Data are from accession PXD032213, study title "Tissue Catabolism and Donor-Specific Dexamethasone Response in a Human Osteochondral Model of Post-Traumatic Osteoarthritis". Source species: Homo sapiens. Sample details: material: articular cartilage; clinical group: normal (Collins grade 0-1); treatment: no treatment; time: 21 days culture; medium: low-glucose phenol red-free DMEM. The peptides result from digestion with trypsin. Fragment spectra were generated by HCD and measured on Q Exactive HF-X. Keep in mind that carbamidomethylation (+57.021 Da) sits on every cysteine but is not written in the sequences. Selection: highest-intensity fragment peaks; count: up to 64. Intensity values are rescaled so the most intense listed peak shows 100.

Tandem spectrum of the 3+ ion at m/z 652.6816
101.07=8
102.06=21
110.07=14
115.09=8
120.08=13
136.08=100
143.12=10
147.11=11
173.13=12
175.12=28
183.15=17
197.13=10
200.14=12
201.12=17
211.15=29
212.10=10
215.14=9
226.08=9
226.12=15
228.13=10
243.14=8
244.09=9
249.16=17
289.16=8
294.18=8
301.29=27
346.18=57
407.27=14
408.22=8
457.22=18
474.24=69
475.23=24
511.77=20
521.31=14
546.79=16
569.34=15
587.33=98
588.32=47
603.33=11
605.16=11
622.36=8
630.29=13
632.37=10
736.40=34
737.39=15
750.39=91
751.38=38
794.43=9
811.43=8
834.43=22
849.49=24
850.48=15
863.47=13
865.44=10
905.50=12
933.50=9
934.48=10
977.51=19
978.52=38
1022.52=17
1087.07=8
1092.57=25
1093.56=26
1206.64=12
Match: IPPVNTNLEN[+0.9840]LYLQGNR (confidence 50%); alternatively IPPVNTN[+0.9840]LENLYLQGNR (confidence 40%)
Observed mass: 1955.023 Da
Assigned peaks, assuming the first: {"immonium Q": 101.07, "immonium E": 102.06, "immonium Y": 136.08, "y(1)": 175.12, "a(2)": 183.15, "internal-PV": 197.13, "internal-NL-CO": 200.14, "b(2)": 211.15, "internal-LE-CO": 215.14, "internal-NL": 228.13, "internal-LE": 243.14, "y(2)": 289.16, "internal-PPV": 294.18, "y(3)": 346.18, "b(4)": 407.27, "y(4)-NH3": 457.22, "y(4)": 474.24, "b(5)": 521.31, "y(5)": 587.33, "b(6)": 622.36, "b(7)": 736.40, "y(6)": 750.39, "b(8)": 849.49, "y(7)": 863.47, "b(9)": 978.52, "b(10)": 1093.56, "b(11)": 1206.64}